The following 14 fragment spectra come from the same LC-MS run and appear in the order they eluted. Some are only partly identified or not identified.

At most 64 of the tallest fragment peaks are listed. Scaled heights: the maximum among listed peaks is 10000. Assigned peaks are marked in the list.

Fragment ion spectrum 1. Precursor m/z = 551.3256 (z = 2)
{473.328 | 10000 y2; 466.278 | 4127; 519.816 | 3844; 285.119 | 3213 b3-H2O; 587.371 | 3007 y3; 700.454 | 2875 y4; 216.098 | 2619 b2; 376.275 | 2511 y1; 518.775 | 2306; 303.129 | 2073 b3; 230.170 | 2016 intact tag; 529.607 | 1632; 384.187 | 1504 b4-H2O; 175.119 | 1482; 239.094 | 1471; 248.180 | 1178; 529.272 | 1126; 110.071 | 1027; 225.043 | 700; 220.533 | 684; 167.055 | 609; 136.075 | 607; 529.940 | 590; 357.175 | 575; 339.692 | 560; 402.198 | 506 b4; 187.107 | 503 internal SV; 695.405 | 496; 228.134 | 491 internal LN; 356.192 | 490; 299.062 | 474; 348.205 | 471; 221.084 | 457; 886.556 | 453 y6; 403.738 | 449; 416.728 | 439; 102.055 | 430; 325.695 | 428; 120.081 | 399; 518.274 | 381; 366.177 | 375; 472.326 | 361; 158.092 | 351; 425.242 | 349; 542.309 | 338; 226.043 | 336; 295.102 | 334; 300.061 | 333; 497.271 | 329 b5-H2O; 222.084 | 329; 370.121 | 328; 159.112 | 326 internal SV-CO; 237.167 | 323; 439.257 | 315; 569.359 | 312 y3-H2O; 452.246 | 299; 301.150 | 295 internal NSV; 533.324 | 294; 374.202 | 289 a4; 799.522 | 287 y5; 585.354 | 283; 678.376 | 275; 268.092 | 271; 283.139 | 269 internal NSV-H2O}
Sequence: TNSVLNPK[+229.1629] - 99%
Modified residues: a TMT 6/10/11-plex tag on K8; Explained intensity: 51%; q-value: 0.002; Order not fixed by the main ion series: T1-N2

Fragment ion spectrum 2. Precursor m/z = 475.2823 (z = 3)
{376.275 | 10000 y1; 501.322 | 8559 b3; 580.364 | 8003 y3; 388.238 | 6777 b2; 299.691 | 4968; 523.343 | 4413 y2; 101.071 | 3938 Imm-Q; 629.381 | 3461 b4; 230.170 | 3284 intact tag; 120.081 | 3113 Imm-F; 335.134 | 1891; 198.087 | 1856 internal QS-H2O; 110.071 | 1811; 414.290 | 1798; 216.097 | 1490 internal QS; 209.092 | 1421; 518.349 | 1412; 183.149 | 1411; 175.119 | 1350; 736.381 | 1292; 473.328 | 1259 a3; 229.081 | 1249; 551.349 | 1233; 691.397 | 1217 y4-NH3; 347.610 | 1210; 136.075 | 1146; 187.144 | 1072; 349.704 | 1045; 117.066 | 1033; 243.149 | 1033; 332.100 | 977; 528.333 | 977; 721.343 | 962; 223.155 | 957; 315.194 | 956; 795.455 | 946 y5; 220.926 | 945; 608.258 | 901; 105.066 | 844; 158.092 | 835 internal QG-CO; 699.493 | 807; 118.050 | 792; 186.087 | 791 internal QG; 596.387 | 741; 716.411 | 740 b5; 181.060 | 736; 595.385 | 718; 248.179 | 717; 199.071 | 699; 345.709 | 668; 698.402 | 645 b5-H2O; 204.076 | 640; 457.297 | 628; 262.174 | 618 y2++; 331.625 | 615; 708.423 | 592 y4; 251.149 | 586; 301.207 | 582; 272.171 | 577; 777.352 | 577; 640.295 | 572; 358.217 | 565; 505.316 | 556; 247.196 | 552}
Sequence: [+229.1629]-SAIQSQGFK[+229.1629] - 99%
Modified residues: a TMT 6/10/11-plex tag on the N-terminus and a TMT 6/10/11-plex tag on K9; Explained intensity: 57%; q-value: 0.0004; Order not fixed by the main ion series: S1-A2

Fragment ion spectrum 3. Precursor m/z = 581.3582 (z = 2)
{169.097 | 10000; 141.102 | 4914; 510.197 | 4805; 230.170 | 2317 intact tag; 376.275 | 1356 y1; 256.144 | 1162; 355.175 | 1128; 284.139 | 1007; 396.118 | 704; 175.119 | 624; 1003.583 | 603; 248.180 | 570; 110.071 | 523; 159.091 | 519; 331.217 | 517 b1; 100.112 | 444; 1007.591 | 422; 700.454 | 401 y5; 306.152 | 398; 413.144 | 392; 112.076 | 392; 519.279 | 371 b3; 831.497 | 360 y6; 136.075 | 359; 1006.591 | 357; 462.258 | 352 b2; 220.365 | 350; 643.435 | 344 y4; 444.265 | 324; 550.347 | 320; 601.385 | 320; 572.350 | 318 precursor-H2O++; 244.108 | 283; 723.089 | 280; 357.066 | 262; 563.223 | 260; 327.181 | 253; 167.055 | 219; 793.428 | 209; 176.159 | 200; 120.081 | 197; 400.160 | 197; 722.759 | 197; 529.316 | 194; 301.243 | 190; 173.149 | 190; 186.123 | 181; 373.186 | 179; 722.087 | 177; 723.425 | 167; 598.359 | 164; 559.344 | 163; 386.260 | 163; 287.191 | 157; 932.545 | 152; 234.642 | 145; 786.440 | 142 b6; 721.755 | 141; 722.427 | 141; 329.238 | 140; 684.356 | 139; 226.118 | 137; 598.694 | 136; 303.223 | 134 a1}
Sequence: [+229.1629]-TMGPGIK[+229.1629] - 25%; alternatively something else - 75%

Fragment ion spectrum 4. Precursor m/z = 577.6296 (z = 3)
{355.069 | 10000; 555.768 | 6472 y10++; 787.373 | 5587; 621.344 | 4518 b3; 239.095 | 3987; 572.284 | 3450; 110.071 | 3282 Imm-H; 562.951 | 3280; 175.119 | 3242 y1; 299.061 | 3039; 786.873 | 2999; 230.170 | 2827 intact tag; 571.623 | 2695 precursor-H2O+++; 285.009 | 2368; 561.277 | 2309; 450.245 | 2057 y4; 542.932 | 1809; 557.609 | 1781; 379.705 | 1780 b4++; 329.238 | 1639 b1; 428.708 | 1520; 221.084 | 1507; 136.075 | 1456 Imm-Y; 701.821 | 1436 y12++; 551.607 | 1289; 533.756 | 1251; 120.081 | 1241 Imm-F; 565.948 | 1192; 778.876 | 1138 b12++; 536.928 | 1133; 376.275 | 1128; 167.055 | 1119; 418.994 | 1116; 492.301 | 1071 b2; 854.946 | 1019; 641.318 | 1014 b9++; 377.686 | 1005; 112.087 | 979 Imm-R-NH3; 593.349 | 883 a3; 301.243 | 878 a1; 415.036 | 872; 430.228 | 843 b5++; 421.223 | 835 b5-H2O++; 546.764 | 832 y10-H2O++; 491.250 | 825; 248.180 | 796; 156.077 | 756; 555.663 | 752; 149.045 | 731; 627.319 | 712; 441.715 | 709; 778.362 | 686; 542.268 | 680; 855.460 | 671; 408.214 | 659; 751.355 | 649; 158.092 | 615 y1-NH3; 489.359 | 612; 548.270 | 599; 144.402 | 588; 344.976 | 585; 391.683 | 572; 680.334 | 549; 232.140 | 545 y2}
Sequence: [+229.1629]-VYEHTAVTEAFGR and a sodium ion in place of a proton (+21.982 Da), position not fixed by the fragments - 90%

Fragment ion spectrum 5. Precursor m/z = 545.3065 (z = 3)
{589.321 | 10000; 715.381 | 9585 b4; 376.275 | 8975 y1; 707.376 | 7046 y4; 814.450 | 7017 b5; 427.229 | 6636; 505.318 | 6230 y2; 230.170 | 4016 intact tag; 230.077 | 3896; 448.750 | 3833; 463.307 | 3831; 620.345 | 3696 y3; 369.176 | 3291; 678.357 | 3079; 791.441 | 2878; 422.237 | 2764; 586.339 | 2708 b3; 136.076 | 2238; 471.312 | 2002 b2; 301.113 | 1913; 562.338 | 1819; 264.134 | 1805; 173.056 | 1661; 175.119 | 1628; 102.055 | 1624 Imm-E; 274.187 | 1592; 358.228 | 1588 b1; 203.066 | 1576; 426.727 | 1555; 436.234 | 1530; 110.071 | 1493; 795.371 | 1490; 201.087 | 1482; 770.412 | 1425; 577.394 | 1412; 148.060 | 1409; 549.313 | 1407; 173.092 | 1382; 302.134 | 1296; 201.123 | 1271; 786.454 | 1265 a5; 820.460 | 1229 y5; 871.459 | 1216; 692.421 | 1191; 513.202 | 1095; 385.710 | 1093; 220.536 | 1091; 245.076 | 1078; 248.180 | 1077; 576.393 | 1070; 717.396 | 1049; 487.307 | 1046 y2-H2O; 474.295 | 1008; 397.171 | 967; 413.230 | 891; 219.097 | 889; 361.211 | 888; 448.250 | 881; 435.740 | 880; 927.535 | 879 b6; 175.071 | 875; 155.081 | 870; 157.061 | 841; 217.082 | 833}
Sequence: [+229.1629]-QIN[+0.9840]EVLSDEK[+229.1629] - 99%
Modified residues: a TMT 6/10/11-plex tag on the N-terminus, deamidation on N3 and a TMT 6/10/11-plex tag on K10; Explained intensity: 39%; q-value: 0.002; Order not fixed by the main ion series: none

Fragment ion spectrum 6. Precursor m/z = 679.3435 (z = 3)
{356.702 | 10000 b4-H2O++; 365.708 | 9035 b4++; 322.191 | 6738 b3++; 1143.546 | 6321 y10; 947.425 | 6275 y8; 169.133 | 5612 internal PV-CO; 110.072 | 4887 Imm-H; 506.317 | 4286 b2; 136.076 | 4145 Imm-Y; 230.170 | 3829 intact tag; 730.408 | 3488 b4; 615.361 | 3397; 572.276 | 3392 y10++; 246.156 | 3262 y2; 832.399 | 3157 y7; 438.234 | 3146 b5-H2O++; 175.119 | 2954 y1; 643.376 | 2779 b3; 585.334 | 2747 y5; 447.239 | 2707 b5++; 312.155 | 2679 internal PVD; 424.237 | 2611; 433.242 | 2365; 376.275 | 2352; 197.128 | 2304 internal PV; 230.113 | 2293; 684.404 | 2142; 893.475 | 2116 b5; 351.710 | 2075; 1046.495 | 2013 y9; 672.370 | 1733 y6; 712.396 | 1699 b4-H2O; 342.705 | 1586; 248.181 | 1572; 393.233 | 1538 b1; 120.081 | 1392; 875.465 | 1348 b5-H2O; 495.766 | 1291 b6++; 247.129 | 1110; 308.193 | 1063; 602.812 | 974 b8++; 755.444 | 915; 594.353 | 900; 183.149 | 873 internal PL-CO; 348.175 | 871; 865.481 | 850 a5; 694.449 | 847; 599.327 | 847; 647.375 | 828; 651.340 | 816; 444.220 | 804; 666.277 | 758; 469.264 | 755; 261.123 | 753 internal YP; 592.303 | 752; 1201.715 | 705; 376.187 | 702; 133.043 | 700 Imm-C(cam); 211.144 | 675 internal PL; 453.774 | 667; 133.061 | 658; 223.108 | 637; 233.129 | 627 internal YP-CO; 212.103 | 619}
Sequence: [+229.1629]-YIHSYPVDC[+57.0215]SPLEAR - 99%
Modified residues: a TMT 6/10/11-plex tag on the N-terminus and carbamidomethylation on C9; Explained intensity: 75%; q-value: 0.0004; Order not fixed by the main ion series: P11-E13

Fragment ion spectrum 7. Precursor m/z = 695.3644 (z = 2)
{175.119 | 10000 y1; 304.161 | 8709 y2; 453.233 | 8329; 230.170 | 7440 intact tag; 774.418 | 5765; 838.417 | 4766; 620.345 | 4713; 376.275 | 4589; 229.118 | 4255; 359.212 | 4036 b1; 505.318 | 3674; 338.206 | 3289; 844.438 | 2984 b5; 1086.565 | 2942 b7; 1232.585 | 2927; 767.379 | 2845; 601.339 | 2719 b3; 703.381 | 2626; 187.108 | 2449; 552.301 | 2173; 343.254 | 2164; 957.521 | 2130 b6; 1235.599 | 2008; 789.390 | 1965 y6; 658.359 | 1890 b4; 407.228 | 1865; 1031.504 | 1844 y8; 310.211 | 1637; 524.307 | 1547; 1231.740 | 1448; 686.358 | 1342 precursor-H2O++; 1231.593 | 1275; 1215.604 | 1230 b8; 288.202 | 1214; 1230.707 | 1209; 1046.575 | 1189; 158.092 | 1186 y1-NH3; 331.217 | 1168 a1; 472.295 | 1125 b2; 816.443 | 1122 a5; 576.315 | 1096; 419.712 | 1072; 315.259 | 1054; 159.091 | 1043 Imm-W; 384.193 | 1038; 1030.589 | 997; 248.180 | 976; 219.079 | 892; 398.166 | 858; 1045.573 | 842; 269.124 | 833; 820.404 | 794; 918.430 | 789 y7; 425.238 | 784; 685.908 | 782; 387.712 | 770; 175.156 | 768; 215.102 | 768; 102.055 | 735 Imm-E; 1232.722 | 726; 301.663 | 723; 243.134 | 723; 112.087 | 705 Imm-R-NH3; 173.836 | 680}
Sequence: [+229.1629]-ELEGWLQ[+0.9840]ER - 99%
Modified residues: a TMT 6/10/11-plex tag on the N-terminus and deamidation on Q7; Explained intensity: 40%; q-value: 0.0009; Order not fixed by the main ion series: none

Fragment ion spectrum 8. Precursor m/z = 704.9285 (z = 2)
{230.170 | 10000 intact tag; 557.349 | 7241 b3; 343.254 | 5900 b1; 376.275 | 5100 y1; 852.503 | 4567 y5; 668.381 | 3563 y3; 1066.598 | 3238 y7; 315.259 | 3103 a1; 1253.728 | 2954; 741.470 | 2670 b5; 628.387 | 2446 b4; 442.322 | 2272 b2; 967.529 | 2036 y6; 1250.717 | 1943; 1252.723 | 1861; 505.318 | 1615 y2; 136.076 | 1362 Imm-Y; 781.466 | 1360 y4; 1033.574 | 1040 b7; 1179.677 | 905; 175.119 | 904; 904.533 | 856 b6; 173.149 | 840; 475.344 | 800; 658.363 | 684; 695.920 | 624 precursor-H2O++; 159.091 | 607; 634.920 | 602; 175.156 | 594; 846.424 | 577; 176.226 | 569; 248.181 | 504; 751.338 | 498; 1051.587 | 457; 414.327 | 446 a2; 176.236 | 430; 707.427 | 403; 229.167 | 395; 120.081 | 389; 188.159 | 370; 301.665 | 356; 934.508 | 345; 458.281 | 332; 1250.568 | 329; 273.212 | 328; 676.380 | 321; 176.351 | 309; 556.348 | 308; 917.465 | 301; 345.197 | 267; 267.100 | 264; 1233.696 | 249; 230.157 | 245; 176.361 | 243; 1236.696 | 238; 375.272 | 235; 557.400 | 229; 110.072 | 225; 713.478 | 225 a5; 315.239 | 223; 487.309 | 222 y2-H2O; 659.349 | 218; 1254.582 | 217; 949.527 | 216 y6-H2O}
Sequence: [+229.1629]-IVDAIYEK[+229.1629] - 99%
Modified residues: a TMT 6/10/11-plex tag on the N-terminus and a TMT 6/10/11-plex tag on K8; Explained intensity: 72%; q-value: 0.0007; Order not fixed by the main ion series: none

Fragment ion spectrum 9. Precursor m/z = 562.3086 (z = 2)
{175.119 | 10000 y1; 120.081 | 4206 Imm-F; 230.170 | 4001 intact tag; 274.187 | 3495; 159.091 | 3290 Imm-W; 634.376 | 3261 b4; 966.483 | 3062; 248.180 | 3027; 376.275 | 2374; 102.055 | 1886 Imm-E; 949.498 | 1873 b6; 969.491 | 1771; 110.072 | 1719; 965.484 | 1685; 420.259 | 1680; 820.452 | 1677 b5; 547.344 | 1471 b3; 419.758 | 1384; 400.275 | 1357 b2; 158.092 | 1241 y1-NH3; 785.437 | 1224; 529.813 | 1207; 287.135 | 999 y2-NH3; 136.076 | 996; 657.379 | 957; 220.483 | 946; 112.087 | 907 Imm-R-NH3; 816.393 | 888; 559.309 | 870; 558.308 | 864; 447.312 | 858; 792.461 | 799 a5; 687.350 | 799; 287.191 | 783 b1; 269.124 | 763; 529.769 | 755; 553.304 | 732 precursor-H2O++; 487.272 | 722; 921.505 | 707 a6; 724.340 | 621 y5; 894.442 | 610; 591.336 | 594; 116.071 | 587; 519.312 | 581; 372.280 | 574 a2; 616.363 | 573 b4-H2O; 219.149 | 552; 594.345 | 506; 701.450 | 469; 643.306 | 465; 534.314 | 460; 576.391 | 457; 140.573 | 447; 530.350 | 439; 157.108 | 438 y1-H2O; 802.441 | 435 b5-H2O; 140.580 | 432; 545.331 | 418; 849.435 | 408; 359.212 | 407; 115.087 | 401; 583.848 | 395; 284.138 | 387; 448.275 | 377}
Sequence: [+229.1629]-GLFSWER - 98%
Modified residues: a TMT 6/10/11-plex tag on the N-terminus; Explained intensity: 50%; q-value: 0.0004; Order not fixed by the main ion series: none

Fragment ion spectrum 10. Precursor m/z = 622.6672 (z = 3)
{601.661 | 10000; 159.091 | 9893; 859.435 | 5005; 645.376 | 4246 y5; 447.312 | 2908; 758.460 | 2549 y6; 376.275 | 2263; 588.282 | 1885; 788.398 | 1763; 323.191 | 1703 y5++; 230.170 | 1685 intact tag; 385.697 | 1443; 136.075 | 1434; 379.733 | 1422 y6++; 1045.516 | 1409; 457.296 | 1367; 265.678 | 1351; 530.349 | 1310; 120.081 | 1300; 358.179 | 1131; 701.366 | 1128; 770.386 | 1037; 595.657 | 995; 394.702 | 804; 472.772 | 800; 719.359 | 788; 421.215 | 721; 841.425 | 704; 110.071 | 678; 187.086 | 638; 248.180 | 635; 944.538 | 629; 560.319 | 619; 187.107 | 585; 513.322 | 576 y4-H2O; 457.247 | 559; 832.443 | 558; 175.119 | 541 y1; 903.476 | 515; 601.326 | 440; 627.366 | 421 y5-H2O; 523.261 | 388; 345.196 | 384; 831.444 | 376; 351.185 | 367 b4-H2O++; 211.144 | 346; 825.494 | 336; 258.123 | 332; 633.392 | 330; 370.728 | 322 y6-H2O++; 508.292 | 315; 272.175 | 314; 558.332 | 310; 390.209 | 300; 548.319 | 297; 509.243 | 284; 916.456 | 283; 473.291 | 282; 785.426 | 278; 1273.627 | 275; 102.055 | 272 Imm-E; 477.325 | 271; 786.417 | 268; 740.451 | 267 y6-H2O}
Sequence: [+229.1629]-GERM[+15.9949]MEQLNSLRR at M+1 - 20%; alternatively [+229.1629]-GERMM[+15.9949]EQLNSLRR at M+1 - 5%; alternatively something else - 75%

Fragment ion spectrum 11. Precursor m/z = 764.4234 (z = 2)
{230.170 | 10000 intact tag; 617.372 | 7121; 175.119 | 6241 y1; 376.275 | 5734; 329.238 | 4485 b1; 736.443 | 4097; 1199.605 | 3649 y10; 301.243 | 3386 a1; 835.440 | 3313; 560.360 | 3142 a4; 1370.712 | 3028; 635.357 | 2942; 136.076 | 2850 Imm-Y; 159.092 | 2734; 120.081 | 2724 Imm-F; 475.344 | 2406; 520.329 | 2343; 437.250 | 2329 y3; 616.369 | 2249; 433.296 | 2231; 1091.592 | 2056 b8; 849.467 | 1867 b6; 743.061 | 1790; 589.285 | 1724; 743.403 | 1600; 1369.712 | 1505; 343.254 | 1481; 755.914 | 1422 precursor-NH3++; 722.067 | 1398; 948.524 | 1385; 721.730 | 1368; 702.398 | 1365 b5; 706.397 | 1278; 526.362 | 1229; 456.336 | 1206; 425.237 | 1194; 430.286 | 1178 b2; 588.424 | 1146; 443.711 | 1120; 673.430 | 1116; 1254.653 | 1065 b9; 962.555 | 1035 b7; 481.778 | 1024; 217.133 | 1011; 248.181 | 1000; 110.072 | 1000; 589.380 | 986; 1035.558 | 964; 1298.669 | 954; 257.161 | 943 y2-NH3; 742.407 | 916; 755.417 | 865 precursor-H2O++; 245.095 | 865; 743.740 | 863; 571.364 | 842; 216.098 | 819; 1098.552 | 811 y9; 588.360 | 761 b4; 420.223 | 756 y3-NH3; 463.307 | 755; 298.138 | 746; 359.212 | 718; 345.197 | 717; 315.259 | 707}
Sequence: [+229.1629]-VTSANFLEYVR - 99%
Modified residues: a TMT 6/10/11-plex tag on the N-terminus; Explained intensity: 42%; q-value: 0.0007; Order not fixed by the main ion series: S3-A4

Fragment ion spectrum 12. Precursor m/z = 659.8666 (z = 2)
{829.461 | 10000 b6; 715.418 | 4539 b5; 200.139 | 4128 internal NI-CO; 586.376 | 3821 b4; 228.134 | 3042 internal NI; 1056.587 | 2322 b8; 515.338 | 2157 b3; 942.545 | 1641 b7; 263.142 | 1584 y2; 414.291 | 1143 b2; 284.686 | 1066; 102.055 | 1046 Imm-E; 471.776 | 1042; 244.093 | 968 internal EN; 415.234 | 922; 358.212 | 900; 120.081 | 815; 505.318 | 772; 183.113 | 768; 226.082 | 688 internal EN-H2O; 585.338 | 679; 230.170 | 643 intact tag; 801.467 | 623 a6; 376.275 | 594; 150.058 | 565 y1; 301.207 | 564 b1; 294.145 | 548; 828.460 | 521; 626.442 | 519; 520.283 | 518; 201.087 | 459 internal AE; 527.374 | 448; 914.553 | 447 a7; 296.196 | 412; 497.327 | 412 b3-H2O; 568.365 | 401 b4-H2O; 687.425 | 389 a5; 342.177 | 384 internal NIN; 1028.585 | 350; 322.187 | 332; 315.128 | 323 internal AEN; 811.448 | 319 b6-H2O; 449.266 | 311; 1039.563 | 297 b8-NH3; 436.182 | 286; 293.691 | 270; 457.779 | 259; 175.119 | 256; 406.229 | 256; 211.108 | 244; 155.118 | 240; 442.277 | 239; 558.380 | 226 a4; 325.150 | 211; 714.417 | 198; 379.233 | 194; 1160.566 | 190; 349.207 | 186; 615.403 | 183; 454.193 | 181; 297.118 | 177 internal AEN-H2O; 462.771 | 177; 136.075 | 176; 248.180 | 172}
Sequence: [+229.1629]-ALTAENINIM - 99%
Modified residues: a TMT 6/10/11-plex tag on the N-terminus; Explained intensity: 74%; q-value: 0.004; Order not fixed by the main ion series: none

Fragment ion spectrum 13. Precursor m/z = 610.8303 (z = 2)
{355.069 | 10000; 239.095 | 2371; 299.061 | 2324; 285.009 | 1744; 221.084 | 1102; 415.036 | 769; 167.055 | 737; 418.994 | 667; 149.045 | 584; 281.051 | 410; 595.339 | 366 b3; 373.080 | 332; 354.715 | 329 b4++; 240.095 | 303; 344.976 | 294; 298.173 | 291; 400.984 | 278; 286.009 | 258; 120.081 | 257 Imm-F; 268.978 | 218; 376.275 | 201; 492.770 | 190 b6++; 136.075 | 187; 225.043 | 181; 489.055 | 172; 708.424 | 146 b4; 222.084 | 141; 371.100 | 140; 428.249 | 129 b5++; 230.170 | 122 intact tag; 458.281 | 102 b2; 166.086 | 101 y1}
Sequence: [+229.1629]-LDHLFEAF - 85%; alternatively something else - 15%
Modified residues: a TMT 6/10/11-plex tag on the N-terminus; Explained intensity: 7%; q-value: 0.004; Order not fixed by the main ion series: L1-D2

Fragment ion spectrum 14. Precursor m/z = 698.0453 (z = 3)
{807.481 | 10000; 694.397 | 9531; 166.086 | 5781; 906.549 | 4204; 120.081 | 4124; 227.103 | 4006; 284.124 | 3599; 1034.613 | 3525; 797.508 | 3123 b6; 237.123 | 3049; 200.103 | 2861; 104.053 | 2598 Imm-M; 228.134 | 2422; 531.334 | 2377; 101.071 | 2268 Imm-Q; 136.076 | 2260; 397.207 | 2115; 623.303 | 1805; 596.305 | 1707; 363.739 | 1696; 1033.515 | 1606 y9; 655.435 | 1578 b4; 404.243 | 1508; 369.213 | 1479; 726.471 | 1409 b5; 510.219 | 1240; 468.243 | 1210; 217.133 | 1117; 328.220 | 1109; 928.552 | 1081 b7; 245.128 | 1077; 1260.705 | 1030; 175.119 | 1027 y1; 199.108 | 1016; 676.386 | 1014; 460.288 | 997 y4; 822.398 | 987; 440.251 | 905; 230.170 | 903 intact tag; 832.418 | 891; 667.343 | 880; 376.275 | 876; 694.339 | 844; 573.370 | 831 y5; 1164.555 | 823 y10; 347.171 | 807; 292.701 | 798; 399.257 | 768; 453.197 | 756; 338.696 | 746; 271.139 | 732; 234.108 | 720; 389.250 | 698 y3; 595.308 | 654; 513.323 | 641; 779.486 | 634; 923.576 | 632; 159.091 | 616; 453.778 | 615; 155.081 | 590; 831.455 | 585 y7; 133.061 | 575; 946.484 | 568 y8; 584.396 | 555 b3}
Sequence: [+229.1629]-ILQAAAMMSDEELATLR - 90%
Modified residues: a TMT 6/10/11-plex tag on the N-terminus; Explained intensity: 18%; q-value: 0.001; Order not fixed by the main ion series: I1-Q3, T15-L16

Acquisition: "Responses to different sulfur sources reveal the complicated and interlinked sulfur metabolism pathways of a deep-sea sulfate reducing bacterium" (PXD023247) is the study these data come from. The origin of the sample is Oceanidesulfovibrio marinus. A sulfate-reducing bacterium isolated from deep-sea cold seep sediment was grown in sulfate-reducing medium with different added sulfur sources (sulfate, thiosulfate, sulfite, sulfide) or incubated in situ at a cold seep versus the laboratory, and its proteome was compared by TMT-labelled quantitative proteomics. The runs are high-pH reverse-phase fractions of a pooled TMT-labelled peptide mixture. The sample: run type: fraction series; strain: CS1; material: cells. Enzyme: trypsin. Spectra were recorded on Q Exactive Plus using HCD fragmentation.